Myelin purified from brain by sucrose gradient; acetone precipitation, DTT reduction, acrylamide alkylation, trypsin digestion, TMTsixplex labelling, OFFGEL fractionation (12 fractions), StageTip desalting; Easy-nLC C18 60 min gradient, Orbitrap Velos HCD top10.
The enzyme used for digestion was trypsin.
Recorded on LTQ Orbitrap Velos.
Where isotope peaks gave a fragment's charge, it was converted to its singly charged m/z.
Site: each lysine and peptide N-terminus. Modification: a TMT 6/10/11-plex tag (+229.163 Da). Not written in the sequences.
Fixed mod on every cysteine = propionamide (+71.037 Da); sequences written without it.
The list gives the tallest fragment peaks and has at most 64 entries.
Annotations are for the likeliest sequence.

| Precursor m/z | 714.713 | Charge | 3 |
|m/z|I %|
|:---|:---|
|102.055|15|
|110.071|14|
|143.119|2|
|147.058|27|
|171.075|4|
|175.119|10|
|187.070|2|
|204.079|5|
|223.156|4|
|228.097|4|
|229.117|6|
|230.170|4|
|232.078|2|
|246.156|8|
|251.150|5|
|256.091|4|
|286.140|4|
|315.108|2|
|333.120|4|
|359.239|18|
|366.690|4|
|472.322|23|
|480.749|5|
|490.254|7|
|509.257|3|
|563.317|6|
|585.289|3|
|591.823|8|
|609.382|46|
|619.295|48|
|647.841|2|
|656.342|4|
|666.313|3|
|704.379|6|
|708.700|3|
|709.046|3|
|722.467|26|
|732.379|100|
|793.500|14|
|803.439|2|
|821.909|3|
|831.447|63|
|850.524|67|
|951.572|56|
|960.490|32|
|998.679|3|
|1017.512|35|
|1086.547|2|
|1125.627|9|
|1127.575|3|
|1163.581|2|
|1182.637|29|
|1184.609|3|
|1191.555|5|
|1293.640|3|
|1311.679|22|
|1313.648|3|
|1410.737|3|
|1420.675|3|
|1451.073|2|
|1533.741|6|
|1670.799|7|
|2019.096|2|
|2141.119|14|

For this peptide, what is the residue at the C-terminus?
The residue is arginine (R).

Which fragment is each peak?
175.119  y(1)+
246.156  y(2)+
359.239  y(3)+
472.322  y(4)+
609.382  y(5)+
722.467  y(6)+
793.500  y(7)+
850.524  y(8)+
951.572  y(9)+
1125.627  y(10)+
563.317  y(10)++
1182.637  y(11)+
591.823  y(11)++
1311.679  y(12)+
656.342  y(12)++
1410.737  y(13)+
490.254  b(2)+
619.295  b(3)+
732.379  b(4)+
831.447  b(5)+
960.490  b(6)+
1017.512  b(7)+
1191.555  b(8)+
1420.675  b(11)+
1533.741  b(12)+
1670.799  b(13)+
704.379  a(4)+
708.700  precursor-H2O+++
709.046  precursor-NH3+++
187.070  EG internal
223.156  LH-CO internal
229.117  VE internal
251.150  LH internal
286.140  VEG internal
333.120  GCT internal
102.055  immonium E
110.071  immonium H
230.170  tag ion

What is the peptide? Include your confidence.
MEEIVEGCTGALHILAR (very strong, 99%)